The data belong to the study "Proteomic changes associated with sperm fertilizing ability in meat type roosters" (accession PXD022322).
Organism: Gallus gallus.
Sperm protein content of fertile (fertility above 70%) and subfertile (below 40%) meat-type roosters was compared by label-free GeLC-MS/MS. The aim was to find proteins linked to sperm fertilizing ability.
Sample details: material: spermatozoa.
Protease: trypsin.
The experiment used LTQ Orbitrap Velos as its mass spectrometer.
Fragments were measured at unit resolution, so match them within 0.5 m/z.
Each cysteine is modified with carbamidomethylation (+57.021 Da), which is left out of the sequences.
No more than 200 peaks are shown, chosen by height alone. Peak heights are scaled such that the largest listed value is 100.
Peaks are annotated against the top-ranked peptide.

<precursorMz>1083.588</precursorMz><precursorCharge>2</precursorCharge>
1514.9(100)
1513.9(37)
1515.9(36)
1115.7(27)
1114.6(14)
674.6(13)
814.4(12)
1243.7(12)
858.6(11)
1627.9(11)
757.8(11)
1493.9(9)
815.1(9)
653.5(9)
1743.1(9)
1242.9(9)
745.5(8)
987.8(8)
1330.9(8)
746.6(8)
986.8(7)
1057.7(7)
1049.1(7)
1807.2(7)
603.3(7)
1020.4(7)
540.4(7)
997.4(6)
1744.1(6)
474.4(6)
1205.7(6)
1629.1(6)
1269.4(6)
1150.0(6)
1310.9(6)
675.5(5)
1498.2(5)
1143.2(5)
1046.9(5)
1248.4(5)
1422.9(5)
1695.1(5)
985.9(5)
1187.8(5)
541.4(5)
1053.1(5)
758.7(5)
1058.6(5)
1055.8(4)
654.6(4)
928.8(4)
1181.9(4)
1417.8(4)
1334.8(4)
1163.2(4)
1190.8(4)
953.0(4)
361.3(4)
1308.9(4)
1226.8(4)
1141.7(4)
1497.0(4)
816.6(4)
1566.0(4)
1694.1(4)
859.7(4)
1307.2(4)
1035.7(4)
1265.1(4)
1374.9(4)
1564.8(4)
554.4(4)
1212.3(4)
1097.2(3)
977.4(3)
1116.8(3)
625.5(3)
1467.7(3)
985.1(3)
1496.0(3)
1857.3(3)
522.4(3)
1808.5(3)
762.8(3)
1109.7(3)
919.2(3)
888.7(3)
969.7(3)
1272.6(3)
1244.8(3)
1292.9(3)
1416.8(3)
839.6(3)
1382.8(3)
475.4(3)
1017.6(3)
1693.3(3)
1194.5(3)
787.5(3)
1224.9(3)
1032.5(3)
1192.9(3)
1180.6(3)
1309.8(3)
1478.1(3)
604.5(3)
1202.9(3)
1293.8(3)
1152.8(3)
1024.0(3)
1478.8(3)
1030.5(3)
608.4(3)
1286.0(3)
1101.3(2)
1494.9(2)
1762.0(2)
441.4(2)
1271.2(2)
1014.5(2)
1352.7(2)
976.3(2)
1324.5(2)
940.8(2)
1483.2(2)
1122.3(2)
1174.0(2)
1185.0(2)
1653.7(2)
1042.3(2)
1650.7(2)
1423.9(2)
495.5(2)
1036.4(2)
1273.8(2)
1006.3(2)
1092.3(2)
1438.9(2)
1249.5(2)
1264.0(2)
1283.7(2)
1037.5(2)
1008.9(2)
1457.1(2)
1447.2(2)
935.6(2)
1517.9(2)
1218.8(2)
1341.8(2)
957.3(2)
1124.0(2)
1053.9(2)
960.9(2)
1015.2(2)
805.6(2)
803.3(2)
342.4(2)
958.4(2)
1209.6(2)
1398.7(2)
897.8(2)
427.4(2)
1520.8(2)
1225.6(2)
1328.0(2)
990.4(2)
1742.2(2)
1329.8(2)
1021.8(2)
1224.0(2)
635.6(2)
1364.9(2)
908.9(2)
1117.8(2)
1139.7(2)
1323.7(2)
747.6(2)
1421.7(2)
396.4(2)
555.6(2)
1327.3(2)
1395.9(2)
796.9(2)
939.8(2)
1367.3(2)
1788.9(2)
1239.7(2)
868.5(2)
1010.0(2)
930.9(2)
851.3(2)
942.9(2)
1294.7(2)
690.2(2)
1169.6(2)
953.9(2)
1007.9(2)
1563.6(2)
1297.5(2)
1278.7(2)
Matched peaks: 361.3 -> y3, 474.4 -> y4, 522.4 -> b5-18, 540.4 -> b5, 603.3 -> y5, 604.5 -> y5 M+1, 625.5 -> a6, 653.5 -> b6, 654.6 -> b6 M+1, 674.6 -> y6, 675.5 -> y6 M+1, 745.5 -> y7, 757.8 -> y15^2, 814.4 -> y16^2, 858.6 -> y8, 859.7 -> y8 M+1, 986.8 -> y9, 1035.7 -> b10-17, 1057.7 -> y10, 1058.6 -> y10 M+1, 1109.7 -> b11, 1114.6 -> y11, 1242.9 -> y12, 1308.9 -> b13, 1309.8 -> b13 M+1, 1416.8 -> y14, 1496.0 -> y15-18, 1513.9 -> y15
Putative peptide: VVLLDLPSSQGAQLAAELGER, near certain
Theoretical neutral mass: 2165.1692 Da
Bond coverage: 13 of 20
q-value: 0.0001
Source protein: 3-hydroxyacyl-CoA dehydrogenase type-2 (HSD17B10, A0A8V0X2T8)
Protein positions: 197-217
Taxon: Gallus gallus